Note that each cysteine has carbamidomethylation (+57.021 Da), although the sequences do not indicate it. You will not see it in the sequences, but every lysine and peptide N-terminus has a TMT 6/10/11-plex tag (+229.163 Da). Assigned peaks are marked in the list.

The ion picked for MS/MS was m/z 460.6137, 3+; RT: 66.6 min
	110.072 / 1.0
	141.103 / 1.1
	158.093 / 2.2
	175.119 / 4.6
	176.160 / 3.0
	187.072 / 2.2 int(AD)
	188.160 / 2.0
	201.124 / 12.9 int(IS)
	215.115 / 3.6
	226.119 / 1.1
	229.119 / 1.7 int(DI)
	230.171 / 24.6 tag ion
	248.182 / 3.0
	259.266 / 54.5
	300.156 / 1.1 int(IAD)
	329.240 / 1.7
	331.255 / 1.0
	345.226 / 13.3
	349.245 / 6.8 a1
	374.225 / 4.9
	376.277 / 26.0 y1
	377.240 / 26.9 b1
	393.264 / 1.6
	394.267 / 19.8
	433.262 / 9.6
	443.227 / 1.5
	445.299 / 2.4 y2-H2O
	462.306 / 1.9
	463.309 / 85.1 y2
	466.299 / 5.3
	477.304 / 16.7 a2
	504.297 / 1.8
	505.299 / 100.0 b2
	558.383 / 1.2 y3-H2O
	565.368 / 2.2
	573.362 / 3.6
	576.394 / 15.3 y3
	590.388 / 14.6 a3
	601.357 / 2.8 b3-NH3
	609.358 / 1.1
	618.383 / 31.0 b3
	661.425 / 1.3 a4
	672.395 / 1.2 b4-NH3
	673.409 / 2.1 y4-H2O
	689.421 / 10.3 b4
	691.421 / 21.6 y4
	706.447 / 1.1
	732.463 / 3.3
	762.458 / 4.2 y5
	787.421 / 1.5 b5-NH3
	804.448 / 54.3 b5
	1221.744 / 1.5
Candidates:
#1 FQIADISK | 99%
Matched intensity: 76%
Bond coverage: 7 of 7
Protein: tRNA threonylcarbamoyladenosine dehydratase (tcdA, O32037)
Order not fixed by the main ion series: none

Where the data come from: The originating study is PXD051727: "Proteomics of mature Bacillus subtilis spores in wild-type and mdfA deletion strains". The biological source of the sample is Bacillus subtilis PY79. Experimental condition: strain: PY79; material: mature spores; extract: high pH reversed-phase peptide fraction; fraction: 6. For digestion, trypsin was used. MS/MS acquired on Orbitrap Fusion.